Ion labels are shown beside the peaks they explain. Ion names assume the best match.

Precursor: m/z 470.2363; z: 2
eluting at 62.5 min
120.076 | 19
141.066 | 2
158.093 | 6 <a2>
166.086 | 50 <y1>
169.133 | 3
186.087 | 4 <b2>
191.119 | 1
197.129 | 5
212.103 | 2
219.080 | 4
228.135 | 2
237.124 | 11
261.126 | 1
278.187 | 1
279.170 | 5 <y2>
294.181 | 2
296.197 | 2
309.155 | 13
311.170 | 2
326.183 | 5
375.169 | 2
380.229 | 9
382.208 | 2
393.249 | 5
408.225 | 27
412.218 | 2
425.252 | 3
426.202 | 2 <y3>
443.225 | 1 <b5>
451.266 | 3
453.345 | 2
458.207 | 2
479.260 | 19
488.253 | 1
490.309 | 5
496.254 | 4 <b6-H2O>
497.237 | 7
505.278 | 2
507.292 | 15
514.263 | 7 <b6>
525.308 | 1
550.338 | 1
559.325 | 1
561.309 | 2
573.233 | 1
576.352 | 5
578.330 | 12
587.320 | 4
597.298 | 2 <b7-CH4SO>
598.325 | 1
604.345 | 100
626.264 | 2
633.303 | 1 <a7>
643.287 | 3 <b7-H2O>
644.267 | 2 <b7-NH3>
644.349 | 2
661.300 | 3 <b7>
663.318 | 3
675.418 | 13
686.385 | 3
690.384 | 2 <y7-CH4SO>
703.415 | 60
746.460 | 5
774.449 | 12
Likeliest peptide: NATGVAM[Oxidation]LF (prob. 65%); alternatively LNQSAM[Oxidation]LF (prob. 35%)
More than one peptide fits the precursor and some of the fragments.
Observed mass: 938.458 Da
Apparently also in the isolation window: VPVPPNVAF, charge 2, m/z 470.27; its peaks: b2 197.129; y2 237.124; b3 296.197; b4 393.249; b6 604.345; b7 703.415; b8 774.449

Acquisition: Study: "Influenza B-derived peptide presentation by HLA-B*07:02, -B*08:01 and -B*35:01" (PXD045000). Organism(s): Homo sapiens. Conditions of this sample: strain: C1R.B*35:01; material: B-lymphoblastoid cells; genotype: transfected with HLA-B*35:01; treatment: uninfected; extract: HLA class I peptides immunopurified with W6/32 antibody; fraction: pool 2. Measurement was carried out with no protease digestion. Data were collected on Q Exactive.